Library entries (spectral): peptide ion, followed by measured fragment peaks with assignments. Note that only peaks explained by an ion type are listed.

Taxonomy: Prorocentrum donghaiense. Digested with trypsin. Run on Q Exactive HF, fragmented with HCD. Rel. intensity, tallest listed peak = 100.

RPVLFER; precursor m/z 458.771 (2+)
102.055 5 [immonium E]
112.087 29 [immonium R-NH3]
120.081 26 [immonium F]
157.108 44 [y1-H2O]
158.092 19 [y1-NH3]
169.133 7 [PV-CO internal]
175.119 100 [y1]
197.129 8 [PV internal]
353.232 4 [b3]
466.312 13 [b4]
564.313 7 [y4]
613.379 8 [b5]
663.384 8 [y5]
714.428 12 [a6]
742.421 20 [b6]
760.435 59 [y6]
Conf.: confident, 99%